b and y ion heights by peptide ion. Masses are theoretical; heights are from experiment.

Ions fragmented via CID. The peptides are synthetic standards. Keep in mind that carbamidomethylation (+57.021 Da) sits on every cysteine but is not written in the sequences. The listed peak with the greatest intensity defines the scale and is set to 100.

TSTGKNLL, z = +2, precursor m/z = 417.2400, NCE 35
132.1019	12	y1
189.0870	38	b2
323.2001	12	y6^2+
351.6927	12	b7^2+
544.3453	25	y5
645.3930	100	y6
702.3781	44	b7

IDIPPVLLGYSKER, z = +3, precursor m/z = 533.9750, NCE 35
229.1183	12	b2
342.2024	9	b3
581.3350	12	y10^2+
629.8613	92	y11^2+
686.4034	100	y12^2+
743.9169	39	y13^2+

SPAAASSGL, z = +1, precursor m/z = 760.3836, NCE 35
256.1292	10	b3
276.1554	6	y3
327.1663	25	b4
363.1874	15	y4
398.2034	100	b5
434.2245	25	y5
485.2354	47	b6
505.2617	41	y6
572.2675	50	b7
576.2988	16	y7
629.2889	65	b8
673.3515	14	y8

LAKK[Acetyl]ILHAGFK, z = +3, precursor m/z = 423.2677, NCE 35
147.1128	7	y1
157.1153	13	b3^2+
185.1284	14	b2
280.1530	17	y5^2+
294.1812	6	y2
298.7101	3	b5^2+
313.2234	2	b3
336.6950	6	y6^2+
351.2027	9	y3
355.2522	2	b6^2+
393.2371	6	y7^2+
459.3002	8	b8^2+
478.2898	59	y8^2+
483.3289	5	b4
487.8109	9	b9^2+
542.3373	100	y9^2+
559.2987	27	y5
561.3452	42	b10^2+
577.8558	94	y10^2+
596.4130	11	b5
672.3828	8	y6
709.4971	6	b6
785.4669	4	y7
955.5724	5	y8

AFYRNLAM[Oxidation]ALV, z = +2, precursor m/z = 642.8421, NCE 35
231.1703	1	y2
492.2420	9	b8^2+
520.2800	1	y5
527.7606	100	b9^2+
533.7893	1	y9^2+
584.3026	69	b10^2+
607.3235	2	y10^2+
633.3640	18	y6
765.4042	1	b6
836.4413	1	b7
983.4767	2	b8
1054.5139	21	b9

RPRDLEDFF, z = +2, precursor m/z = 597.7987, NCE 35
254.1611	5	b2
263.1483	9	b4^2+
384.2116	8	b6^2+
410.2623	4	b3
428.1816	3	y3
441.7250	100	b7^2+
515.2593	9	b8^2+
519.7482	1	y8^2+
525.2892	19	b4
670.3083	5	y5
767.4158	1	b6
941.4363	4	y7
1038.4891	2	y8

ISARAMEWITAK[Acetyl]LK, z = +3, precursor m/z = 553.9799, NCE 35
201.1234	2	b2
215.6548	1	y3^2+
260.1969	4	y2
272.1605	4	b3
301.6972	14	y5^2+
358.2393	13	y6^2+
380.1945	6	b7^2+
428.2616	3	b4
430.3024	12	y3
451.2789	10	y7^2+
473.2342	30	b8^2+
499.2987	4	b5
501.3395	25	y4
515.8002	37	y8^2+
529.7762	46	b9^2+
580.3000	17	b10^2+
581.3204	2	y9^2+
602.3872	100	y5
615.8186	4	b11^2+
616.8390	2	y10^2+
630.3392	3	b6
694.8896	2	y11^2+
700.8714	12	b12^2+
715.4713	24	y6
730.4081	11	y12^2+
757.4134	17	b13^2+
759.3818	11	b7
773.9241	13	y13^2+
901.5505	5	y7
945.4611	26	b8
1058.5452	4	b9